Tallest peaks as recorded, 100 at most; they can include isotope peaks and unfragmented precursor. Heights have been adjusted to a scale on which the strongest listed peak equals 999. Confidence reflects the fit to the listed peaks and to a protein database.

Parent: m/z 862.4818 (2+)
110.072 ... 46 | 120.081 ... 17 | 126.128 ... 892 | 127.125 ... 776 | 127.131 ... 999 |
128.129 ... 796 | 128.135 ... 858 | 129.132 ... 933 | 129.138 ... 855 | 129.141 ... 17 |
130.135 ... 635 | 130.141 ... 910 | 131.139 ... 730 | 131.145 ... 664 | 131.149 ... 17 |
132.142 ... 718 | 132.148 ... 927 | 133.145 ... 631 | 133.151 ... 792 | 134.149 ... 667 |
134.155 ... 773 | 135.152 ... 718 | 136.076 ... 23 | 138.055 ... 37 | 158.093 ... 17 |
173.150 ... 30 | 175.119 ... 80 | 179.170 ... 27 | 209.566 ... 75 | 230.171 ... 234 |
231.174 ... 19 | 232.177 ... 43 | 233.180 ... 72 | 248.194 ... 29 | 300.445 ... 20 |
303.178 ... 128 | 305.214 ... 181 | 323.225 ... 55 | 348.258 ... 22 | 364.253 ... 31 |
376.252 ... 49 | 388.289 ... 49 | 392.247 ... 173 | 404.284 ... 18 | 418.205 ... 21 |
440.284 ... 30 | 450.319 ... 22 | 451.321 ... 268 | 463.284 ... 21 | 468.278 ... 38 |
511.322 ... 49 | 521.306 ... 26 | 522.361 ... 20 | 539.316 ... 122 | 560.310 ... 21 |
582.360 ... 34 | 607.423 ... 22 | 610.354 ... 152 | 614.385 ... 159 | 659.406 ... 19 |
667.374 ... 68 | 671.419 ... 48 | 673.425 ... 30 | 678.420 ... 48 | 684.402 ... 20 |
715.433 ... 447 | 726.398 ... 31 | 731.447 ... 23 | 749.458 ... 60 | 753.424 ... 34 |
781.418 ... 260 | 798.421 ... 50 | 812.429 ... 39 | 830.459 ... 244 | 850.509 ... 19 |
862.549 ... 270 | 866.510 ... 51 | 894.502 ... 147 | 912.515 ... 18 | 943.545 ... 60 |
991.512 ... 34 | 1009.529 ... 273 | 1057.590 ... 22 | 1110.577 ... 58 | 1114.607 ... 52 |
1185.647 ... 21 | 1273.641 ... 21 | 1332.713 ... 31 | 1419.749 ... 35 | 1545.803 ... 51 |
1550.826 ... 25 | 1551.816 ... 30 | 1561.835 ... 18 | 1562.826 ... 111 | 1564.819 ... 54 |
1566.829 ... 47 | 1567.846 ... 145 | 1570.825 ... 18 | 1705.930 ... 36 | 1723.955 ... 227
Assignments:
120.08 → Imm-F
126.13 → tag reporter
127.13 → tag reporter
127.13 → tag reporter
128.13 → tag reporter
128.14 → tag reporter
129.13 → tag reporter
129.14 → tag reporter
129.14 → tag reporter
130.14 → tag reporter
130.14 → tag reporter
131.14 → tag reporter
131.15 → tag reporter
131.15 → tag reporter
132.14 → tag reporter
132.15 → tag reporter
133.15 → tag reporter
133.15 → tag reporter
134.15 → tag reporter
134.16 → tag reporter
135.15 → tag reporter
136.08 → Imm-Y
305.21 → cleaved tag
364.25 → a1
392.25 → b1
451.32 → y1
511.32 → a2
521.31 → b2-H2O
539.32 → b2
582.36 → a3
610.35 → b3
614.39 → y2
667.37 → b4
715.43 → y3
753.42 → a5
781.42 → b5
830.46 → y4
866.51 → a6
894.50 → b6
943.55 → y5
991.51 → b7-H2O
1009.53 → b7
1057.59 → y6
1110.58 → b8
1114.61 → y7
1185.65 → y8
1273.64 → b9
1332.71 → y9
1723.96 → precursor
Putative peptide: [TMTpro]-SFAGNLN[Deamidated]TYK[TMTpro] - 99%
Modified residues: a TMTpro tag on the N-terminus, deamidation on N7 and a TMTpro tag on K10 | Elemental formula: C66[13C]14H124N14[15N]4O23 | Precursor mass error: +3.1 ppm | Explained intensity: 88% | Bonds covered: 9 of 9 | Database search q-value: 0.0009 | Protein: ATP-dependent 6-phosphofructokinase, platelet type (PFKP, Q01813) | Location: 386-395 | Precursor neutral mass: 1722.949 Da | Order not shown by the fragments: none

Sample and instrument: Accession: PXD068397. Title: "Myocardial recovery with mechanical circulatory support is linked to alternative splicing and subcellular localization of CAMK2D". The sample material stems from Homo sapiens. Digestion was done with trypsin. Acquisition instrument: Q Exactive HF-X. Where isotope peaks gave a fragment's charge, it was converted to its singly charged m/z.